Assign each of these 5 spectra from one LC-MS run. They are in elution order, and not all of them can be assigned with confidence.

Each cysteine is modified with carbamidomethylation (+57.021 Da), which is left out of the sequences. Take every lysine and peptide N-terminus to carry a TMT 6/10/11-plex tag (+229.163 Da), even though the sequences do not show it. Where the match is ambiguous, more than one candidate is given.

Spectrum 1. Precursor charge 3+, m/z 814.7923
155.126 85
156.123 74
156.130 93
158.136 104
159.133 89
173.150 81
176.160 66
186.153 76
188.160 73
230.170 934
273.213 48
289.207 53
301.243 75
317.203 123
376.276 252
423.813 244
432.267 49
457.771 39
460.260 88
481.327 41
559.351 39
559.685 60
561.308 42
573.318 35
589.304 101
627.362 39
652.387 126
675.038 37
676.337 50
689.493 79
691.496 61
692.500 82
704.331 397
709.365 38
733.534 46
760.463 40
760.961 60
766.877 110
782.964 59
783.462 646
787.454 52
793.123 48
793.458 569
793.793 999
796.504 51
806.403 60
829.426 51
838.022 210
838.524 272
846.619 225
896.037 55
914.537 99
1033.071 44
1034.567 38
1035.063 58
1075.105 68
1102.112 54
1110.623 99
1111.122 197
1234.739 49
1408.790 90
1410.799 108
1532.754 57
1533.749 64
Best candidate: SE[+14.0157]EDM[+15.9949]KGSEDLKK, fairly high
Peak labels:
155.126 85 n/a
156.123 74 n/a
156.130 93 n/a
158.136 104 n/a
159.133 89 n/a
173.150 81 n/a
176.160 66 n/a
186.153 76 n/a
188.160 73 n/a
230.170 934 cleaved tag
273.213 48 n/a
289.207 53 a1
301.243 75 n/a
317.203 123 b1
376.276 252 y1
423.813 244 y3++
432.267 49 a2
457.771 39 n/a
460.260 88 b2
481.327 41 y4++
559.351 39 n/a
559.685 60 n/a
561.308 42 a3
573.318 35 n/a
589.304 101 b3
627.362 39 n/a
652.387 126 n/a
675.038 37 n/a
676.337 50 a4
689.493 79 n/a
691.496 61 n/a
692.500 82 n/a
704.331 397 b4
709.365 38 n/a
733.534 46 y2
760.463 40 n/a
760.961 60 n/a
766.877 110 n/a
782.964 59 n/a
783.462 646 n/a
787.454 52 n/a
793.123 48 n/a
793.458 569 prec-CH4SO+++
793.793 999 prec-CH4SO+++ M+1
796.504 51 y8++
806.403 60 n/a
829.426 51 n/a
838.022 210 n/a
838.524 272 n/a
846.619 225 y3
896.037 55 n/a
914.537 99 n/a
1033.071 44 n/a
1034.567 38 n/a
1035.063 58 n/a
1075.105 68 n/a
1102.112 54 n/a
1110.623 99 n/a
1111.122 197 n/a
1234.739 49 y7
1408.790 90 n/a
1410.799 108 n/a
1532.754 57 b10-CH4SO
1533.749 64 b10-CH4SO M+1

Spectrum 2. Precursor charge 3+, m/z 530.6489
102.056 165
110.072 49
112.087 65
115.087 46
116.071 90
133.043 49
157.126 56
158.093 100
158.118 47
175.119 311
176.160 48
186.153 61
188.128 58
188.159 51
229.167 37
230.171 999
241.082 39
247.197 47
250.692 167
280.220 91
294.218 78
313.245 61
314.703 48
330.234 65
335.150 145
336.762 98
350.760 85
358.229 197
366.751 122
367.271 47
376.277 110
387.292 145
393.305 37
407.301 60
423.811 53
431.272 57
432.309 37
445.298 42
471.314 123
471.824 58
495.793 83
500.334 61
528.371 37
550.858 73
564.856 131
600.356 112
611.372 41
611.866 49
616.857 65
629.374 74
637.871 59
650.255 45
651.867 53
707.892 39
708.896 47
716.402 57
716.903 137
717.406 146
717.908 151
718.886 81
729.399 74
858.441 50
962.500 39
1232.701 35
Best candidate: QELEESKIR, medium; else QLEEESKIR, very low
The order of two neighbouring residues is in doubt.
Peak labels, taking the likeliest candidate:
102.056 165 imm(E)
110.072 49 n/a
112.087 65 imm(R-NH3)
115.087 46 n/a
116.071 90 n/a
133.043 49 n/a
157.126 56 n/a
158.093 100 y1-NH3
158.118 47 n/a
175.119 311 y1
176.160 48 n/a
186.153 61 n/a
188.128 58 n/a
188.159 51 n/a
229.167 37 n/a
230.171 999 cleaved tag
241.082 39 n/a
247.197 47 n/a
250.692 167 n/a
280.220 91 n/a
294.218 78 n/a
313.245 61 n/a
314.703 48 n/a
330.234 65 a1
335.150 145 n/a
336.762 98 n/a
350.760 85 n/a
358.229 197 b1
366.751 122 y4++
367.271 47 n/a
376.277 110 n/a
387.292 145 n/a
393.305 37 n/a
407.301 60 n/a
423.811 53 n/a
431.272 57 y5++
432.309 37 n/a
445.298 42 n/a
471.314 123 n/a
471.824 58 n/a
495.793 83 y6++
500.334 61 n/a
528.371 37 n/a
550.858 73 n/a
564.856 131 n/a
600.356 112 b3
611.372 41 n/a
611.866 49 n/a
616.857 65 y8++
629.374 74 n/a
637.871 59 n/a
650.255 45 n/a
651.867 53 b7++
707.892 39 n/a
708.896 47 n/a
716.402 57 n/a
716.903 137 n/a
717.406 146 n/a
717.908 151 n/a
718.886 81 n/a
729.399 74 b4
858.441 50 b5
962.500 39 n/a
1232.701 35 y8

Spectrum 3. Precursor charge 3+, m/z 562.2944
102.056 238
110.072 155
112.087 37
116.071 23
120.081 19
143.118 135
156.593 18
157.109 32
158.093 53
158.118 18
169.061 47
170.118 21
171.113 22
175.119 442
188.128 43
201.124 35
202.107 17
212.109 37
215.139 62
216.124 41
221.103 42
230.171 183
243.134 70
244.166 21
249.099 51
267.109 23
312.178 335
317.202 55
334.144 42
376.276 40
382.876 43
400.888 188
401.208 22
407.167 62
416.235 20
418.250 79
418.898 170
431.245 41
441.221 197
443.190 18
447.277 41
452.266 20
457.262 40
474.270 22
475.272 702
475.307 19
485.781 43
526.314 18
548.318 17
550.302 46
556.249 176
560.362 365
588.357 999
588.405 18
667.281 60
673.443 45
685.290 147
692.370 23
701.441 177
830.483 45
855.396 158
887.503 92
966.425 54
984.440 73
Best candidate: STGLIEGLEDEHR, medium
Peak labels:
102.056 238 imm(E)
110.072 155 imm(H)
112.087 37 imm(R-NH3)
116.071 23 n/a
120.081 19 n/a
143.118 135 internal-GL-CO
156.593 18 y2++
157.109 32 y1-H2O
158.093 53 y1-NH3
158.118 18 n/a
169.061 47 n/a
170.118 21 n/a
171.113 22 internal-GL
175.119 442 y1
188.128 43 n/a
201.124 35 n/a
202.107 17 n/a
212.109 37 y3-H2O++
215.139 62 internal-IE-CO
216.124 41 n/a
221.103 42 n/a
230.171 183 cleaved tag
243.134 70 internal-IE
244.166 21 n/a
249.099 51 internal-EH-H2O
267.109 23 internal-EH
312.178 335 y2
317.202 55 b1
334.144 42 y5-H2O++
376.276 40 n/a
382.876 43 n/a
400.888 188 n/a
401.208 22 n/a
407.167 62 n/a
416.235 20 n/a
418.250 79 b2
418.898 170 n/a
431.245 41 n/a
441.221 197 y3
443.190 18 n/a
447.277 41 a3
452.266 20 n/a
457.262 40 b3-H2O
474.270 22 n/a
475.272 702 b3
475.307 19 n/a
485.781 43 n/a
526.314 18 n/a
548.318 17 n/a
550.302 46 n/a
556.249 176 y4
560.362 365 a4
588.357 999 b4
588.405 18 n/a
667.281 60 y5-H2O
673.443 45 a5
685.290 147 y5
692.370 23 n/a
701.441 177 b5
830.483 45 b6
855.396 158 y7
887.503 92 b7
966.425 54 y8-H2O
984.440 73 y8

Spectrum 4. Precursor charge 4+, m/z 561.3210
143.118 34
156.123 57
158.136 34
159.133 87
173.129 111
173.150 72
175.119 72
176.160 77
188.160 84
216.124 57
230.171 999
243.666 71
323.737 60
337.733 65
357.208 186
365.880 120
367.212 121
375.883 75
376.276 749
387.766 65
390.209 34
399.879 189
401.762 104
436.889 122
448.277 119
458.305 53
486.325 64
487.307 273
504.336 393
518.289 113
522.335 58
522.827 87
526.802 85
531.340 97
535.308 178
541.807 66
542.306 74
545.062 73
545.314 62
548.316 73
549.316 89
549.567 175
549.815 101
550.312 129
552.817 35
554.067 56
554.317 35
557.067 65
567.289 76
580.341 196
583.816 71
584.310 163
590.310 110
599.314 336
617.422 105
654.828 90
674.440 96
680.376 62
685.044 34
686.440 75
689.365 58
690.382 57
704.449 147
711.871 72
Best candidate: SKQLEDELVSLQK plus a calcium ion in place of two protons (+37.947 Da), site not determined, fairly high
Peak labels:
143.118 34 n/a
156.123 57 n/a
158.136 34 n/a
159.133 87 n/a
173.129 111 n/a
173.150 72 n/a
175.119 72 n/a
176.160 77 n/a
188.160 84 n/a
216.124 57 n/a
230.171 999 cleaved tag
243.666 71 n/a
323.737 60 n/a
337.733 65 b2++
357.208 186 n/a
365.880 120 n/a
367.212 121 n/a
375.883 75 n/a
376.276 749 y1
387.766 65 n/a
390.209 34 n/a
399.879 189 n/a
401.762 104 b3++
436.889 122 n/a
448.277 119 n/a
458.305 53 b4++
486.325 64 y2-H2O
487.307 273 y2-NH3
504.336 393 y2
518.289 113 n/a
522.335 58 n/a
522.827 87 b5++
526.802 85 n/a
531.340 97 n/a
535.308 178 n/a
541.807 66 n/a
542.306 74 y7++
545.062 73 n/a
545.314 62 n/a
548.316 73 n/a
549.316 89 n/a
549.567 175 n/a
549.815 101 n/a
550.312 129 n/a
552.817 35 n/a
554.067 56 n/a
554.317 35 n/a
557.067 65 prec-NH3++++
567.289 76 n/a
580.341 196 b6++
583.816 71 n/a
584.310 163 n/a
590.310 110 n/a
599.314 336 n/a
617.422 105 y3
654.828 90 b7-H2O++
674.440 96 n/a
680.376 62 n/a
685.044 34 n/a
686.440 75 y4-H2O
689.365 58 n/a
690.382 57 n/a
704.449 147 y4
711.871 72 b8-NH3++

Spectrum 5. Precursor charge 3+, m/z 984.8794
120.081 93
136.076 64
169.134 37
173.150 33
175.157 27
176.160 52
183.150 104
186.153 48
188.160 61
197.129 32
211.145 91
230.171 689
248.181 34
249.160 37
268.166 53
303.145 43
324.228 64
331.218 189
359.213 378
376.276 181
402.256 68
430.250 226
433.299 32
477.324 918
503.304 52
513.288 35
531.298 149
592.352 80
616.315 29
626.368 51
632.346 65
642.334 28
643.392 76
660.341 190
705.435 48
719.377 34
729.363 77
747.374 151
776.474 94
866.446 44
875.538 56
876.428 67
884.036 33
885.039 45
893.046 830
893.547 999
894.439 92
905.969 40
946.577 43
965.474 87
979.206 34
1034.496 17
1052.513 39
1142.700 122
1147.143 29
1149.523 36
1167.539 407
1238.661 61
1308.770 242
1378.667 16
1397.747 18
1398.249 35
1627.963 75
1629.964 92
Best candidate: EATESFASDPILYRPVAVALDTK via the M+1 peak, fairly high
Peak labels:
120.081 93 imm(F)
136.076 64 imm(Y)
169.134 37 internal-PV-CO
173.150 33 n/a
175.157 27 n/a
176.160 52 n/a
183.150 104 internal-PI-CO
186.153 48 n/a
188.160 61 n/a
197.129 32 internal-PV
211.145 91 internal-PI
230.171 689 cleaved tag
248.181 34 n/a
249.160 37 n/a
268.166 53 internal-PVA
303.145 43 n/a
324.228 64 internal-PIL
331.218 189 a1
359.213 378 b1
376.276 181 y1
402.256 68 a2
430.250 226 b2
433.299 32 n/a
477.324 918 y2
503.304 52 a3
513.288 35 b3-H2O
531.298 149 b3
592.352 80 y3
616.315 29 n/a
626.368 51 n/a
632.346 65 a4
642.334 28 b4-H2O
643.392 76 internal-PILYR
660.341 190 b4
705.435 48 y4
719.377 34 a5
729.363 77 b5-H2O
747.374 151 b5
776.474 94 y5
866.446 44 a6
875.538 56 y6
876.428 67 b6-H2O
884.036 33 y14-H2O++
885.039 45 n/a
893.046 830 y14++
893.547 999 y14++ M+1
894.439 92 b6
905.969 40 n/a
946.577 43 y7
965.474 87 b7
979.206 34 n/a
1034.496 17 b8-H2O
1052.513 39 b8
1142.700 122 y9
1147.143 29 n/a
1149.523 36 b9-H2O
1167.539 407 b9
1238.661 61 n/a
1308.770 242 n/a
1378.667 16 n/a
1397.747 18 n/a
1398.249 35 n/a
1627.963 75 n/a
1629.964 92 n/a

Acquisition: Species sampled: Mus musculus. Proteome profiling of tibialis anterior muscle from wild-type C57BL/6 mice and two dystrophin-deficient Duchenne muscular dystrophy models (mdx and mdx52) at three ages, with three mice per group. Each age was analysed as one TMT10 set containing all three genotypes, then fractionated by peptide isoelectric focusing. Recorded for this sample: strain: C57BL/6 background; material: tibialis anterior muscle; health: mixed: healthy and Duchenne muscular dystrophy models; time: 80 weeks of age; multiplexed genotypes: wild type, mdx, mdx52 (3 mice each); fraction: IEF fraction 70. Proteolysis was carried out with trypsin. The spectra come from Q Exactive, and fragmentation was by HCD.